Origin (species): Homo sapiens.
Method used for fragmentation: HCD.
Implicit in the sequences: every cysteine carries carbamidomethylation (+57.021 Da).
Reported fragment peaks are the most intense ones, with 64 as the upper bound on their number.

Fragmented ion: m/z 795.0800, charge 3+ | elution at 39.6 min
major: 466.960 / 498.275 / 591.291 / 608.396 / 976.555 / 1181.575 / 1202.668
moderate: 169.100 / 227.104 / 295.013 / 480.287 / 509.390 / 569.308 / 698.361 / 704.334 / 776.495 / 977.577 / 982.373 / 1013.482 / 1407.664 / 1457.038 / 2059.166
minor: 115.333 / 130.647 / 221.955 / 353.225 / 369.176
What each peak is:
int. PA 169.10
int. EP 227.10
b7++ 353.23
y4 498.28
y5 569.31
y10++ 591.29
b6 608.40
y6 698.36
y12++ 704.33
b8 776.50
b10 976.56
y8 1013.48
y10 1181.58
b12 1202.67
y12 1407.66
Top candidate: VRALPAPAAEPEPAWEEAPPER
ID confidence: 90%
Could also be: none found
Modifications: none | Calculated mass: 2382.1968 Da | Precursor error: +9.0 ppm | Matched intensity: 70% | Source protein: CMT1A duplicated region transcript 15 protein (CDRT15, Q96T59) | Precursor neutral mass: 2382.218 Da